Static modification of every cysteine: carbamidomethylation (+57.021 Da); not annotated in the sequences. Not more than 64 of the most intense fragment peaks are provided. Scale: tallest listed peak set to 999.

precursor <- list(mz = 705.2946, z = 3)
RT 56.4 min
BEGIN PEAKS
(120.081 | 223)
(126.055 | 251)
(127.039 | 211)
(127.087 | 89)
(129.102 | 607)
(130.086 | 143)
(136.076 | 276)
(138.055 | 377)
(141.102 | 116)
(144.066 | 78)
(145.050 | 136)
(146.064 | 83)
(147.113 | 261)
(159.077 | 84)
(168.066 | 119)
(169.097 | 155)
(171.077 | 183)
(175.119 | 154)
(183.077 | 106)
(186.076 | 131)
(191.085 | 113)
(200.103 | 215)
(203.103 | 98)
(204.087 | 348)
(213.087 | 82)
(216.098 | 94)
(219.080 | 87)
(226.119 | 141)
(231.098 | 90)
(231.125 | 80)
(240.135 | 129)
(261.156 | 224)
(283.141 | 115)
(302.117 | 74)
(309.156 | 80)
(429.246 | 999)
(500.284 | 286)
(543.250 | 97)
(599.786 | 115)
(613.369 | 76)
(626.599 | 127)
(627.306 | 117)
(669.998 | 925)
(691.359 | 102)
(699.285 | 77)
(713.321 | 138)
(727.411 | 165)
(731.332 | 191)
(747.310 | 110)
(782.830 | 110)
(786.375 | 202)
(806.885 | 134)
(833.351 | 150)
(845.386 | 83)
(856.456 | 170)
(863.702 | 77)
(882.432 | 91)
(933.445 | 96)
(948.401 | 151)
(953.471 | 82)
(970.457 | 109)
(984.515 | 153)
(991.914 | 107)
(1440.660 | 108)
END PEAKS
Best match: MSTETASEDDNFGTEQSHK
Assignment confidence: 0.90
PTMs: none | Formula: C84H128N24O38S | Monoisotopic mass: 2112.8542 Da | Mass error: +3.7 ppm | Bonds covered: 8 of 18 | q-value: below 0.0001 | Protein: TOG domain-containing protein (A0A8R2LZP2) | Stretches of unproven order: T3-E4, S7-N11, G13-H18
Ion assignments: 120.081 immonium F; 129.102 y1-H2O; 130.086 y1-NH3; 147.113 y1; 191.085 a2; 219.080 b2; 302.117 b3-H2O; 699.285 precursor-H2O³⁺; 747.310 y13²⁺; 782.830 y14²⁺; 786.375 y7; 833.351 y15²⁺; 933.445 y8; 948.401 y17²⁺; 991.914 y18²⁺

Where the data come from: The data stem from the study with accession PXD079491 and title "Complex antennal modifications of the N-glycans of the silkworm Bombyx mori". The sample was taken from Bombyx mori. Recorded for this sample: extract: HILIC glycopeptide enrichment, trypsin in-solution digest. For digestion, trypsin was used. Fragmentation: HCD; instrument: Q Exactive HF.